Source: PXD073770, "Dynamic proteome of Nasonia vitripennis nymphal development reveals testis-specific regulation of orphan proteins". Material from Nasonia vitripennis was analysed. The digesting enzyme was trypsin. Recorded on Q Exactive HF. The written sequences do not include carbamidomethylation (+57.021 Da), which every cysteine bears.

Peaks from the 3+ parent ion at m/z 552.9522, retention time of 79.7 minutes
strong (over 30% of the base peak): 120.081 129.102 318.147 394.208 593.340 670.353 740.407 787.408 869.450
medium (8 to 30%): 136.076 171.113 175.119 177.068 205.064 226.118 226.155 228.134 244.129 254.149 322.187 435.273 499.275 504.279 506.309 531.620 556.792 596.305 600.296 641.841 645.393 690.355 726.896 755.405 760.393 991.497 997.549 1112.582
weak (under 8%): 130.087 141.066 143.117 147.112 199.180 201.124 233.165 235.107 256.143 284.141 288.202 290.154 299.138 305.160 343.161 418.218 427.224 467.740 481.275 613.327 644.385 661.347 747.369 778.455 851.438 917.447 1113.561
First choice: M[Oxidation]GIGGLDKEFSAIFR (very strong, 99%)
Elemental formula: C74H117N19O22S; Theoretical neutral mass: 1655.8341 Da; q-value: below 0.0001; Measured neutral mass: 1655.835 Da
Interpreted peaks: y1 175.12; y2 322.19; y3 435.27; y4 506.31; y5 593.34; y6 740.41; y7 869.45; y8 997.55; y8++ 499.28; y9 1112.58; y9++ 556.79; y10++ 613.33; y11++ 641.84; y12++ 670.35; y13++ 726.90; y14++ 755.41; b2 205.06; b3 318.15; b9 917.45; y2-NH3 305.16; y7-H2O 851.44; y12-H2O++ 661.35; b2-CH4SO 141.07; b3-CH4SO 254.15; b6-CH4SO 481.28; b7-CH4SO 596.31; a2 177.07; a3 290.15; precursor-CH4SO+++ 531.62; internal-GI-CO 143.12; internal-GI 171.11; internal-GIG 228.13; internal-FS 235.11; internal-DK 244.13; internal-GGLD 343.16; imm F 120.08